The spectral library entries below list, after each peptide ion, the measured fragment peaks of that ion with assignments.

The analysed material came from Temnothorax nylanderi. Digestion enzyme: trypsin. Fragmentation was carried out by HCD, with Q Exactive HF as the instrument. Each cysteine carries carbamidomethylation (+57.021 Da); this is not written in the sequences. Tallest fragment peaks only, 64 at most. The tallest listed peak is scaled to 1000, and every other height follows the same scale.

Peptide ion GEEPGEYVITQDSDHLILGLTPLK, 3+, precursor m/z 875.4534
	183.150: 183 <internal PL-CO>
	187.072: 1000 <b2>
	209.092: 81 <internal EP-H2O>
	210.026: 95
	211.144: 88 <internal PL>
	212.103: 108
	227.102: 109 <internal EP>
	228.260: 444
	235.145: 100 <internal YV-CO>
	249.160: 69
	256.131: 87
	260.196: 86 <y2>
	263.141: 130 <internal YV>
	284.124: 556 <internal EPG>
	316.117: 142 <b3>
	350.135: 184 <internal GEY>
	357.250: 777 <y3>
	367.167: 84
	395.153: 83 <b4-H2O>
	419.194: 129
	447.189: 375 <internal PGEY>
	458.298: 237 <y4>
	518.261: 183
	546.256: 323 <internal PGEYV>
	558.223: 113
	599.242: 73 <b6>
	628.402: 229 <y6>
	659.339: 115 <internal PGEYVI>
	671.802: 141
	728.340: 118
	741.490: 227 <y7>
	742.502: 108
	766.942: 62
	769.343: 64
	770.416: 248 <y21(3+)>
	775.435: 151 <y14(2+)>
	779.358: 85
	797.351: 94
	816.953: 73 <y15-H2O(2+)>
	825.954: 302 <y15(2+)>
	854.572: 201 <y8>
	879.407: 74
	882.506: 351 <y16(2+)>
	882.997: 429
	910.418: 88
	932.033: 245 <y17(2+)>
	933.496: 63
	967.663: 117 <y9>
	1013.566: 173 <y18(2+)>
	1023.509: 77
	1104.725: 77 <y10>
	1106.602: 99 <y20(2+)>
	1107.580: 75
	1155.119: 195 <y21(2+)>
	1219.748: 64 <y11>
	1238.748: 171
	1306.751: 117 <y12>
	1307.729: 76
	1421.823: 163 <y13>
	1549.838: 82 <y14>
	1550.872: 81
	1650.913: 203 <y15>
	1764.982: 72
	2148.592: 62
ID confidence: near certain

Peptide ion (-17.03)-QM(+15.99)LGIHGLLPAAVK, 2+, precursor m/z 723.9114
	159.092: 123
	160.043: 145
	169.098: 178 <internal PA>
	175.119: 159
	178.054: 738
	183.151: 137 <internal LP-CO>
	201.124: 129
	210.026: 399
	211.147: 149 <internal LP>
	228.255: 1000
	228.286: 275
	240.134: 184 <internal PAA>
	242.148: 131
	244.166: 193
	246.181: 319 <y2>
	259.076: 199 <b2>
	421.257: 157 <internal LGIH>
	429.184: 139 <b4>
	453.284: 508 <y9(2+)>
	485.308: 440 <y5>
	648.337: 128
	672.362: 143
	679.326: 192 <b6>
	691.911: 766 <p-CH4SO(2+)>
	736.341: 178 <b7>
	738.558: 139
	768.504: 393 <y8>
	769.492: 142
	785.443: 200
	849.428: 394 <b8>
	898.523: 321 <b9-CH4SO>
	905.559: 422 <y9>
	962.519: 796 <b9>
	1066.618: 156
	1201.642: 250 <b12>
ID confidence: near certain